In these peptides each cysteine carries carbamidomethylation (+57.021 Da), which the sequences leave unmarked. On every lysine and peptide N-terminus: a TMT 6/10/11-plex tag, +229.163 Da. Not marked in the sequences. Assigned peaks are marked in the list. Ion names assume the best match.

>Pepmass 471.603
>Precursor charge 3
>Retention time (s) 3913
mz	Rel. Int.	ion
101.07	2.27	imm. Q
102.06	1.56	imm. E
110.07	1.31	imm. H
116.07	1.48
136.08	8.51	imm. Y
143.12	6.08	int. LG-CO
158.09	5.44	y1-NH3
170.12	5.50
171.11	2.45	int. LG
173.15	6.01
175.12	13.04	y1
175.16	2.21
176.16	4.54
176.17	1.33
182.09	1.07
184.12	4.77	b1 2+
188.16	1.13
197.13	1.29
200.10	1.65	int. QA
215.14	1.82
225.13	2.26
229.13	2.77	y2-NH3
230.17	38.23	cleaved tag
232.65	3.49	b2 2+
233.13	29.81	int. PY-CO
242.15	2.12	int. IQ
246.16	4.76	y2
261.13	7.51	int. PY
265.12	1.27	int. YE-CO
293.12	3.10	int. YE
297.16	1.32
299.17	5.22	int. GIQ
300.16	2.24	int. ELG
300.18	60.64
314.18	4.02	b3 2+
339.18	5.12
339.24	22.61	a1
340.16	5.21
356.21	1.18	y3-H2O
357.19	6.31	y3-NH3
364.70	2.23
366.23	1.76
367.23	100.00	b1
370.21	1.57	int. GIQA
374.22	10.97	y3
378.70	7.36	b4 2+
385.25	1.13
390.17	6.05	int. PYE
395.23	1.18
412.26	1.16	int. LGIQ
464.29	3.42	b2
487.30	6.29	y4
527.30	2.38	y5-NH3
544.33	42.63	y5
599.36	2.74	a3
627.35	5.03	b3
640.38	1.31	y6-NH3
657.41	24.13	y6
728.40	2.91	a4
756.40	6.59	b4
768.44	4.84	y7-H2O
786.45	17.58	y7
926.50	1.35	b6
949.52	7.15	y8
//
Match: HPYELGIQAR
Confidence in the match: confident, 99%
Modifications: only the fixed ones; Elemental formula: C61[13C]4H102N17[15N]O17; Theoretical neutral mass: 1411.7775 Da; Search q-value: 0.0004; Species: Desulfitobacterium hafniense

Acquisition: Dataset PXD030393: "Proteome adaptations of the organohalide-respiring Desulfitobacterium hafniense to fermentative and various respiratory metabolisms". Sample: Desulfitobacterium hafniense DCB-2. Sample conditions: strain: DCB-2; material: cells; extract: OFF-Gel peptide fraction; fraction: 09. Proteolytic enzyme: trypsin. Instrument: Orbitrap Fusion Lumos (fragmentation by HCD).